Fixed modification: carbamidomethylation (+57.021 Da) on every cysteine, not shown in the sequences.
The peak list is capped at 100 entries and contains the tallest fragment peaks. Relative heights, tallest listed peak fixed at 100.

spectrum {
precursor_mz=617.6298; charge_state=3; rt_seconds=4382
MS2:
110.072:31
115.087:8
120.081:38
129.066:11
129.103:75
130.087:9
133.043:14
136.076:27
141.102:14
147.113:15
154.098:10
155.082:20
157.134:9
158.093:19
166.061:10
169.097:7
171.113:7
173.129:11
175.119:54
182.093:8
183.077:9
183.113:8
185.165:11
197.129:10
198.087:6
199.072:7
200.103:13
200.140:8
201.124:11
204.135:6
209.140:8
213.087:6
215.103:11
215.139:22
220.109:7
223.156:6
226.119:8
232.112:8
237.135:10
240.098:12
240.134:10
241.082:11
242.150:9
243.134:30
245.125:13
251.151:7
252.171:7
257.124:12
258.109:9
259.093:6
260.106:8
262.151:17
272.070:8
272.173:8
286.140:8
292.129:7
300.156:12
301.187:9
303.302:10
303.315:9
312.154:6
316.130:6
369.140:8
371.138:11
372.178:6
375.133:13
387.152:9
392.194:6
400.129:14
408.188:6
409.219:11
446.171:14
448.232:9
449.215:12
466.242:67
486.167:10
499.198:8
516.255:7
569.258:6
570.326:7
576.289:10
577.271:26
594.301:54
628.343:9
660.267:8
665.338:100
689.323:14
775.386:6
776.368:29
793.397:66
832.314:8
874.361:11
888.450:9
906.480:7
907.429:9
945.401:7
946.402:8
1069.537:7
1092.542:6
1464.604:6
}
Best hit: LEEQCVDALQAQGFSR [0.99]
Modifications: only the fixed ones
Elemental formula: C77H123N23O28S
Monoisotopic mass: 1849.8629 Da
Mass error: +2.5 ppm
Intensity explained: 58%
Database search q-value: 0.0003
Source protein: 5-oxoprolinase (Oplah, Q8K010)
Organism: Mus musculus
Neutral mass: 1849.868 Da
Order not shown by the fragments: L1-E2, Q4-C5
Peaks accounted for: 120.081 = F immonium, 133.043 = C(cam) immonium, 158.093 = y1-NH3, 175.119 = y1, 200.103 = internal-QA, 215.103 = internal-VD, 215.139 = a2, 232.112 = internal-CV-CO, 240.098 = internal-EQ-H2O, 241.082 = internal-EE-H2O, 242.150 = internal-LQ, 243.134 = b2, 245.125 = y2-NH3, 257.124 = internal-AQG, 258.109 = internal-EQ, 259.093 = internal-EE, 260.106 = internal-CV, 262.151 = y2, 286.140 = internal-VDA, 292.129 = internal-GFS, 300.156 = internal-DAL, 369.140 = internal-EEQ-H2O, 372.178 = b3, 375.133 = internal-CVD, 387.152 = internal-EEQ, 392.194 = y3-NH3, 409.219 = y3, 446.171 = internal-CVDA, 448.232 = y4-H2O, 449.215 = y4-NH3, 466.242 = y4, 576.289 = y5-H2O, 577.271 = y5-NH3, 594.301 = y5, 660.267 = b5, 665.338 = y6, 775.386 = y7-H2O, 776.368 = y7-NH3, 793.397 = y7, 874.361 = b7, 906.480 = y8, 945.401 = b8, 946.402 = b8 iso1, 1092.542 = y10

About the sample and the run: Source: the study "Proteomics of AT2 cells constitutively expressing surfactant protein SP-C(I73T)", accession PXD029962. Sample organism: Mus musculus. Conditions of this sample: strain: C57BL/6J; material: isolated lung alveolar type 2 cells; genotype: Sftpc I73T knock-in (I73T/CreERT). Peptides were produced with trypsin as the protease. The measurements used Q Exactive HF as the mass spectrometer and HCD for fragmentation.